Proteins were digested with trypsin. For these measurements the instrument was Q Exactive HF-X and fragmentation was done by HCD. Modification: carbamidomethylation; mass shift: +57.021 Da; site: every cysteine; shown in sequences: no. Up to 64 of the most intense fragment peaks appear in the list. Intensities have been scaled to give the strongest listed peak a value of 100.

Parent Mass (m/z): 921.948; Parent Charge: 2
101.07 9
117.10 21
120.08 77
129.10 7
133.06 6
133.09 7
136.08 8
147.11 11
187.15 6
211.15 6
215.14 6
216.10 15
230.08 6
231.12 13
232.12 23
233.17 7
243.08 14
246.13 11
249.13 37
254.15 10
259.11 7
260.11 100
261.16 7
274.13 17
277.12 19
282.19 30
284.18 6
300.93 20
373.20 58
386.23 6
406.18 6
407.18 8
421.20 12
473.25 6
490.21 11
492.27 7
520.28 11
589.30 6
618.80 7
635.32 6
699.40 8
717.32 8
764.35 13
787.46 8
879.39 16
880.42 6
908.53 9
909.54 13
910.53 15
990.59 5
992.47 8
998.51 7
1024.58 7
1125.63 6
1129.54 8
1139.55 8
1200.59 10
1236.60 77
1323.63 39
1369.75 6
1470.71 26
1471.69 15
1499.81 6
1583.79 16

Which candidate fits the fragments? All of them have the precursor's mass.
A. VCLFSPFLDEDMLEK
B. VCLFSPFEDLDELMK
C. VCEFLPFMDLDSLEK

The answer is A. Per candidate, the matched b and y ions number 14 for A, 12 for B and 3 for C.

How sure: firm
Peak identities:
  120.08 immonium F
  129.10 y_1-H2O
  147.11 y_1
  232.12 a_2
  233.17 internal-LF-CO
  246.13 internal-CL-CO
  260.11 b_2
  261.16 internal-LF
  274.13 internal-CL
  373.20 b_3
  421.20 internal-CLF
  473.25 internal-PFLD
  520.28 y_4
  618.80 y_10^2
  635.32 y_5
  717.32 internal-PFLDED
  764.35 y_6
  879.39 y_7
  992.47 y_8
  1139.55 y_9
  1236.60 y_10
  1323.63 y_11
  1470.71 y_12
  1583.79 y_13